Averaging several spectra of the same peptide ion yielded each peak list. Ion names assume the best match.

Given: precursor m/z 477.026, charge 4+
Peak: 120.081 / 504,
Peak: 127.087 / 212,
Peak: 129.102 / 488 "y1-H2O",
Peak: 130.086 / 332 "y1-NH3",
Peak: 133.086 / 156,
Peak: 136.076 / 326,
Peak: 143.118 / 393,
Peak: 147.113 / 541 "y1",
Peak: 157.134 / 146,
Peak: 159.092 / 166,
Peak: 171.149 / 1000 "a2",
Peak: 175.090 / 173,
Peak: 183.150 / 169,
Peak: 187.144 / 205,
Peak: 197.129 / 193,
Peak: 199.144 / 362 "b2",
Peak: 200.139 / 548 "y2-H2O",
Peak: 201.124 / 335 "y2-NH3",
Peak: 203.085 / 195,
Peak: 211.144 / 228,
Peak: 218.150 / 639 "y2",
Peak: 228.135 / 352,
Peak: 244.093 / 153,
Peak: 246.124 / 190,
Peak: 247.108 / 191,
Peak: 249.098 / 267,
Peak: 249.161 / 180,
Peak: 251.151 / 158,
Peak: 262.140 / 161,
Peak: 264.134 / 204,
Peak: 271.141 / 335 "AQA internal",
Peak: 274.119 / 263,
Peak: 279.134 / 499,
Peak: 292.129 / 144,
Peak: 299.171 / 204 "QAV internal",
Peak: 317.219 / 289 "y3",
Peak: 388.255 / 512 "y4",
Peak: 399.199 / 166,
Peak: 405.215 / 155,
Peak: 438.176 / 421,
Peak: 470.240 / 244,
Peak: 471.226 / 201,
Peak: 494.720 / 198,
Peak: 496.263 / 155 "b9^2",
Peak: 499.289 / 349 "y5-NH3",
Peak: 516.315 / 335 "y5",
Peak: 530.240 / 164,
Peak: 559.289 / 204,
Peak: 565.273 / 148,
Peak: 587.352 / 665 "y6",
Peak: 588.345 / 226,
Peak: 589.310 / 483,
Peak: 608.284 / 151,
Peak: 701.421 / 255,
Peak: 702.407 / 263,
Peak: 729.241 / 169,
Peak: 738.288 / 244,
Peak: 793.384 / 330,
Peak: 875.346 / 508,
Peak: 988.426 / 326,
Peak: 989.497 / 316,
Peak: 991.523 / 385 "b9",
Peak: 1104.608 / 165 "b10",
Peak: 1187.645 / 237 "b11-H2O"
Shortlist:
1) VVDQLAHIDLTLAQAVAK [high]
Elemental formula: C85H145N23O26
Calculated mass: 1904.0731 Da
Cleavages seen: 9 of 17
Species: Escherichia coli
Residues the ladder does not order: D3-D9, T11-L12

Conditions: Taxonomy: Escherichia coli. Peptides were fragmented with HCD.